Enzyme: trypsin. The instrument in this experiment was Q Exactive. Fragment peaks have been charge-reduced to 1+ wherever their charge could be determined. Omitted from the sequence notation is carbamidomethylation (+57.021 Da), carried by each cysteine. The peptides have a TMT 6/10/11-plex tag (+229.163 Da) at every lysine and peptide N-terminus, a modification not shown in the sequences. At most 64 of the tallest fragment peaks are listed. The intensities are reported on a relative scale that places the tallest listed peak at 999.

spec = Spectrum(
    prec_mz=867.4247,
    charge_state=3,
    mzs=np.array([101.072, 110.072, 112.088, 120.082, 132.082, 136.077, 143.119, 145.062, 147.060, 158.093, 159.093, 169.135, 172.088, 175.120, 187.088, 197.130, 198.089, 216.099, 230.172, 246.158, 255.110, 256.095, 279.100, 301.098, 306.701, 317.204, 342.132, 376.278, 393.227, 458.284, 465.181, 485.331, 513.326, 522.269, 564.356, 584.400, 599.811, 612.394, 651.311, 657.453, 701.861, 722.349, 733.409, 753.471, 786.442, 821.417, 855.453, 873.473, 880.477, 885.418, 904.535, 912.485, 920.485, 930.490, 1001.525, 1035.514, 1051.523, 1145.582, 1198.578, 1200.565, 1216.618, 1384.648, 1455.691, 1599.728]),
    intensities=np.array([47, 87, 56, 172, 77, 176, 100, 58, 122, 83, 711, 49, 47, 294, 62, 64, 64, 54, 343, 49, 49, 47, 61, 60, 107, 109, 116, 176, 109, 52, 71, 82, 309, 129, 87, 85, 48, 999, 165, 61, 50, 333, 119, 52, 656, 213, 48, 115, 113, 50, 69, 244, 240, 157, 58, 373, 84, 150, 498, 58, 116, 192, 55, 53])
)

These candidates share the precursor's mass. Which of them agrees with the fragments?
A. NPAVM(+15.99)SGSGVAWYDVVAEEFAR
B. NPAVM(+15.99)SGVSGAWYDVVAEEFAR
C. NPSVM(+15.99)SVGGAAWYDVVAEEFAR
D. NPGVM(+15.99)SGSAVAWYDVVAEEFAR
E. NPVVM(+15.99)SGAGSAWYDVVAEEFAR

Best fit: E
Matched b and y ions stand at 14 for A, 16 for B, 14 for C, 15 for D and 19 for E.

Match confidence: 98%
Ion assignments: 175.120 y1 +R, 246.158 y2 +A, 393.227 y3 +F, 522.269 y4 +E, 651.311 y5 +E, 722.349 y6 +A, 821.417 y7 +V, 920.485 y8 +V, 1035.514 y9 +D, 1198.578 y10 +Y, 1384.648 y11 +W, 1455.691 y12 +A, 1599.728 y14 +GS, 786.442 b5, 873.473 b6 +S, 930.490 b7 +G, 1001.525 b8 +A, 1145.582 b10 +GS, 1216.618 b11 +A, 158.093 y1-NH3, 855.453 b6-H2O, 912.485 b7-H2O, 145.062 internal-SG, 169.135 internal-PV-CO, 197.130 internal-PV, 198.089 internal-SGA-H2O, 216.099 internal-SGA, 279.100 internal-YD, 465.181 internal-WYD, 112.088 imm. R-NH3, 120.082 imm. F, 136.077 imm. Y, 159.093 imm. W, 230.172 intact tag